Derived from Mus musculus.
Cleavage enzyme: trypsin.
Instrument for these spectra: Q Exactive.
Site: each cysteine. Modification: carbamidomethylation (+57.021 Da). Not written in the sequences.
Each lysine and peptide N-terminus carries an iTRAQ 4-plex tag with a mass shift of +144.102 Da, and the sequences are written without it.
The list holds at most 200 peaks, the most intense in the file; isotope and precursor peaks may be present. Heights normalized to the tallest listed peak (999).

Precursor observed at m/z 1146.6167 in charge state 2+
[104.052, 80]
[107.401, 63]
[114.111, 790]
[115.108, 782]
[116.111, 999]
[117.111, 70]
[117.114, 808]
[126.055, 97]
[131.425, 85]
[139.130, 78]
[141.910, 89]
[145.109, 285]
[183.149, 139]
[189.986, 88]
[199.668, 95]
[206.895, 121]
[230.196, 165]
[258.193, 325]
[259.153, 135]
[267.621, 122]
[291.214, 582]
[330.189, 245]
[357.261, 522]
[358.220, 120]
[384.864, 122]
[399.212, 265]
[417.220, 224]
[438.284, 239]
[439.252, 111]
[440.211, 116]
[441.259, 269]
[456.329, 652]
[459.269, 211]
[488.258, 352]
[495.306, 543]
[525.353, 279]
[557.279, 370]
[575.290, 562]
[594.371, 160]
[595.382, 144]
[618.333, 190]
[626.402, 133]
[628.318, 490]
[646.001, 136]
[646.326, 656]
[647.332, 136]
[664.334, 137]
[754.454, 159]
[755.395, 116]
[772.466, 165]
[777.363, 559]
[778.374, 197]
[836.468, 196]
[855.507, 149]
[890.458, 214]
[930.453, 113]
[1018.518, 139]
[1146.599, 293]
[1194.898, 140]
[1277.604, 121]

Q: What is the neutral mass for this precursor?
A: With 1.00728 as the proton mass, (m/z − 1.00728) × 2 = 2291.219 Da.

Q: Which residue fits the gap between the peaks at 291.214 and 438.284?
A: For a gap of 147.070, the match is phenylalanine (F), with residue mass 147.068.

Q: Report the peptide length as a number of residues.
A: 20 residues long.

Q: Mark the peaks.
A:
- 291.214: y1
- 438.284: y2
- 495.306: y3
- 594.371: y4
- 836.468: y6
- 330.189: b3
- 417.220: b4
- 488.258: b5
- 575.290: b6
- 646.326: b7
- 777.363: b8
- 890.458: b9
- 1018.518: b10
- 399.212: b4-18
- 557.279: b6-18
- 628.318: b7-18
- 618.333: a7
- 439.252: int PLLD
- 104.052: imm. M
- 145.109: whole tag
- 114.111: reporter ion
- 115.108: reporter ion
- 116.111: reporter ion
- 117.111: reporter ion
- 117.114: reporter ion
- 647.332: b7 M+1

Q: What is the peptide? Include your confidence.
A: AGGSASAMLQPLLDNQVGFK (99%)

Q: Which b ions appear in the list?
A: b3, b4, b5, b6, b7, b8, b9 and b10.

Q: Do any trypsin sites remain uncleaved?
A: No.

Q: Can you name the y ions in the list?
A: y1, y2, y3, y4 and y6.